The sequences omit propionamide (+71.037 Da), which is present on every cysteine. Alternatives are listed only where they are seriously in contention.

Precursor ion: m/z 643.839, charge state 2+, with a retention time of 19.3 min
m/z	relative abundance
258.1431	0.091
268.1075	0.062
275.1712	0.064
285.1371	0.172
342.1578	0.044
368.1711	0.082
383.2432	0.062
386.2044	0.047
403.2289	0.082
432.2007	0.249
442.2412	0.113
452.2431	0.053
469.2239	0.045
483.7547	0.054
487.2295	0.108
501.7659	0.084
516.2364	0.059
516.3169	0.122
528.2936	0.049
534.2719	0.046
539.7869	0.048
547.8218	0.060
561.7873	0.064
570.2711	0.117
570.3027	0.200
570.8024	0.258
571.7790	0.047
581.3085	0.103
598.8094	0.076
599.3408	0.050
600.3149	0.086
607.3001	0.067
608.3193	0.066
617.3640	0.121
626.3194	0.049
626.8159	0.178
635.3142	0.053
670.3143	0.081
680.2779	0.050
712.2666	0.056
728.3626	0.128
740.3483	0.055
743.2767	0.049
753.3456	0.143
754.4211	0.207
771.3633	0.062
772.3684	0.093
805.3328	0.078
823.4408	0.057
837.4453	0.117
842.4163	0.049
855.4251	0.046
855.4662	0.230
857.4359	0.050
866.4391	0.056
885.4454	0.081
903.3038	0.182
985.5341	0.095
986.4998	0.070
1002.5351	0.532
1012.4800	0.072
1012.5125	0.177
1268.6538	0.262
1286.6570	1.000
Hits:
  FHFTHTIQQK - confident, 99%
Formula: C60H87N17O15 | Calculated mass: 1285.6568 Da | Bond coverage: 8 of 9 | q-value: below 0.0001 | Protein match: Neurofascin (NFASC, O94856) | Protein positions: 217-226 | Observed mass: 1285.663 Da | Order taken from the database: Q9-K10
Peak identities:
m/z 1002.5351: y8
m/z 570.8024: y9++ isotope
m/z 432.2007: b3
m/z 855.4662: y7
m/z 754.4211: y6
m/z 570.3027: y9++
m/z 1012.5125: b8
m/z 285.1371: b2
m/z 753.3456: b6-H2O
m/z 516.3169: y4
m/z 617.3640: y5
m/z 837.4453: y7-H2O
m/z 487.2295: int FTHT
m/z 258.1431: y2-NH3
m/z 501.7659: y8++
m/z 403.2289: y3
m/z 670.3143: b5
m/z 561.7873: b9-H2O++
m/z 275.1712: y2
m/z 771.3633: b6
m/z 866.4391: b7-H2O
m/z 635.3142: p-NH3++
m/z 599.3408: y5-H2O
m/z 386.2044: y3-NH3

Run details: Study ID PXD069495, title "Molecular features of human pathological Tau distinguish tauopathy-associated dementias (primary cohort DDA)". The sample comes from Homo sapiens. Sample details: material: cerebral cortex; clinical group: chronic traumatic encephalopathy; extract: sarkosyl-insoluble fraction. Proteins were digested with trypsin. The instrument in this experiment was timsTOF Pro.